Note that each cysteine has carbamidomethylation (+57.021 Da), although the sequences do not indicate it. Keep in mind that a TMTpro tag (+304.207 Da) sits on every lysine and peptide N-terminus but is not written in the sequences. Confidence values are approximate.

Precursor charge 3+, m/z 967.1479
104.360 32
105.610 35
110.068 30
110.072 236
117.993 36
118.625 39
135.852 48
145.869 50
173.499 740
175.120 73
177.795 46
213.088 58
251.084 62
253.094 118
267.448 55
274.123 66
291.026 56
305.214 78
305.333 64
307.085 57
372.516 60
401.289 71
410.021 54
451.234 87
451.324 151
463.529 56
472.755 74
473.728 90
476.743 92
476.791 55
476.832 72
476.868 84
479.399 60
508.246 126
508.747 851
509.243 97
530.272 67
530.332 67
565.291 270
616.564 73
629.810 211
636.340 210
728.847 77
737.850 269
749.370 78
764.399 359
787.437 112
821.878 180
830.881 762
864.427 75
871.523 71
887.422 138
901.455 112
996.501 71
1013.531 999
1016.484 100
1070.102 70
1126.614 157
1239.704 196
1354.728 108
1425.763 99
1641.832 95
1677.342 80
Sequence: MAEQHDLETDADLLPEQEEIIR
Assignment confidence: 99%
Modifications: only the fixed ones; Formula: C117[13C]7H200N30[15N]2O45S; Monoisotopic mass: 2898.4242 Da; Bonds covered: 15 of 21; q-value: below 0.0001; Protein match: Proteasome adapter and scaffold protein ECM29 (Ecpas, Q6PDI5)
What each peak is: immonium H = 110.07 | y1 = 175.12 | HD internal = 253.09 | intact tag = 305.21 | y3 = 401.29 | b5++ = 451.23 | b6++ = 508.75 | y4 = 530.33 | b7++ = 565.29 | b8++ = 629.81 | b3 = 636.34 | b10-H2O++ = 728.85 | b10++ = 737.85 | b4 = 764.40 | y6 = 787.44 | b12-H2O++ = 821.88 | b12++ = 830.88 | b13++ = 887.42 | b5 = 901.46 | y8-NH3 = 996.50 | y8 = 1013.53 | b6 = 1016.48 | y9 = 1126.61 | y10 = 1239.70 | y11 = 1354.73 | y12 = 1425.76 | y14 = 1641.83

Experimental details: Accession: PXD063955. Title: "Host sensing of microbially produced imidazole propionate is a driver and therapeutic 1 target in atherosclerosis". This one is from Mus musculus. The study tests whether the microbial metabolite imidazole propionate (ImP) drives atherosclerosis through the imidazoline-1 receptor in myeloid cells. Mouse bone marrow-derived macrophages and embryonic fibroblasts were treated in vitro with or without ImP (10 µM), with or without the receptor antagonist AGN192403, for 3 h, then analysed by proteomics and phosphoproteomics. Digestion enzyme: trypsin. The mass spectrometer used was Orbitrap Fusion, with HCD as the fragmentation method.